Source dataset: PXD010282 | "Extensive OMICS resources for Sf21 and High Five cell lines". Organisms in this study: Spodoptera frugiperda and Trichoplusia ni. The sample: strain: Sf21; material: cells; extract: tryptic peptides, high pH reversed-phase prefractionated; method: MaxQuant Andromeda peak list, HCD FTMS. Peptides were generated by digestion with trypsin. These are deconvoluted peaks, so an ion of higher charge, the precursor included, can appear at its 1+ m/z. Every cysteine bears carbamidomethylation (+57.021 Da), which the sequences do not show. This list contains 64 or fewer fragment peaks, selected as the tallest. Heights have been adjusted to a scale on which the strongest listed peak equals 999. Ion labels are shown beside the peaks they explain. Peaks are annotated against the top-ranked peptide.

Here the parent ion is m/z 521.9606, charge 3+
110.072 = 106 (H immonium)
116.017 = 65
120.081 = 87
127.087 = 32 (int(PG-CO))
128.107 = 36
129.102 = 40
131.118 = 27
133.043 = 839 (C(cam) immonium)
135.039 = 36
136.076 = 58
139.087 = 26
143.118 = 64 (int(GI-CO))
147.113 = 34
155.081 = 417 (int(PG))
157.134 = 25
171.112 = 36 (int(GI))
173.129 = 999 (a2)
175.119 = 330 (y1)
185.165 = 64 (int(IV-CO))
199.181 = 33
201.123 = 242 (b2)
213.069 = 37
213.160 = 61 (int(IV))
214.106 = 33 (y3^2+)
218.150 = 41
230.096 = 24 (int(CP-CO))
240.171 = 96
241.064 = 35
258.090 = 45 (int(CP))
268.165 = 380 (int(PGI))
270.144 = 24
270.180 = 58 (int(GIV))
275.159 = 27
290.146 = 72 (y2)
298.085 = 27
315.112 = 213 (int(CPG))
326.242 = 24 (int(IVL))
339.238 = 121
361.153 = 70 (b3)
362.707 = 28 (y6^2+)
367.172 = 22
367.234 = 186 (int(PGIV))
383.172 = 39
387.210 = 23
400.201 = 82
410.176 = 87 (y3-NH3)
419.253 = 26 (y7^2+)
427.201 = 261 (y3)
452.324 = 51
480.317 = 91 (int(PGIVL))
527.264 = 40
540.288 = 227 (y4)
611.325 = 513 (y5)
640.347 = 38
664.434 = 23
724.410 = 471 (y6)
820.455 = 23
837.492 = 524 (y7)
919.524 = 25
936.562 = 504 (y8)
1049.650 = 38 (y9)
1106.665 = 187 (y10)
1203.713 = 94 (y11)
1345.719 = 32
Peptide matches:
1. SLCPGIVLLALHDR - confident
Modified residues: only the fixed ones
Chemical formula: C69H118N20O19S
Monoisotopic mass: 1562.8603 Da
Matched intensity: 85%
Backbone bonds with an ion: 12 of 13
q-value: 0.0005